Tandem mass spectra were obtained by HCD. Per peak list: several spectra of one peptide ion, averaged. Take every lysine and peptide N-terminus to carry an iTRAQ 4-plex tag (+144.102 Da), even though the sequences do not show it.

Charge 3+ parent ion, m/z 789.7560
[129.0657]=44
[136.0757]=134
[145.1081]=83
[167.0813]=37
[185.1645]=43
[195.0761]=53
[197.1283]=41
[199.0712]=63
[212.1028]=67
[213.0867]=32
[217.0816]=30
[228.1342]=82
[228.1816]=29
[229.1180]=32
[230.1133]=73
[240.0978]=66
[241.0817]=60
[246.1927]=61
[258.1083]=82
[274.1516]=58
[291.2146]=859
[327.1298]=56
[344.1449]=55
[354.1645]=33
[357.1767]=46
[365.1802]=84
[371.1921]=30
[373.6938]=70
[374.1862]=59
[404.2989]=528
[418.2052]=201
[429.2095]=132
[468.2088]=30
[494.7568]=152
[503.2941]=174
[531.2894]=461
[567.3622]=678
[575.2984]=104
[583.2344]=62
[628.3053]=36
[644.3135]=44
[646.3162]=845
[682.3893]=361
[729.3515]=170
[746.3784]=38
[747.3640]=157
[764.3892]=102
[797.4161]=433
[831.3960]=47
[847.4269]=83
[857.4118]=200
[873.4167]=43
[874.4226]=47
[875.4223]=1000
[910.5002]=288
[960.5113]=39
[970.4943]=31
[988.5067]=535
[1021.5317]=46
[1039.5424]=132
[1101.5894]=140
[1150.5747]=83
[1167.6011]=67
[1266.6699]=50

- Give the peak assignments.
    291.2146 y1 +K
  404.2989 y2 +L
  567.3622 y3 +Y
  682.3893 y4 +D
  797.4161 y5 +D
  910.5002 y6 +I
  1039.5424 y7 +E
  1167.6011 y8 +Q
  1266.6699 y9 +V
  274.1516 b1 +E
  418.2052 b3 +SG
  531.2894 b4 +I
  646.3162 b5 +D
  747.3640 b6 +T
  875.4223 b7 +Q
  988.5067 b8 +L
  1101.5894 b9 +L
  1021.5317 y7-H2O
  1150.5747 y8-NH3
  575.2984 y8-H2O++
  628.3053 b5-H2O
  729.3515 b6-H2O
  857.4118 b7-H2O
  970.4943 b8-H2O
  503.2941 a4
  847.4269 a7
  960.5113 a8
  199.0712 internal-DT-H2O
  212.1028 internal-TQ-H2O
  217.0816 internal-DT
  228.1342 internal-VQ
  229.1180 internal-ID
  230.1133 internal-TQ
  240.0978 internal-QE-H2O
  258.1083 internal-QE
  344.1449 internal-IDD
  357.1767 internal-VQE
  371.1921 internal-QEI
  136.0757 imm(Y)
  145.1081 intact tag

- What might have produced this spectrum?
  {"ESGIDTQLLVQEIDDYLK": "almost certain"}

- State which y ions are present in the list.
  y1, y2, y3, y4, y5, y6, y7, y8 and y9.

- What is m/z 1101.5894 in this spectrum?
  m/z 1101.5894 represents b9, namely the first 9 residues (ESGIDTQLL), charge 1+.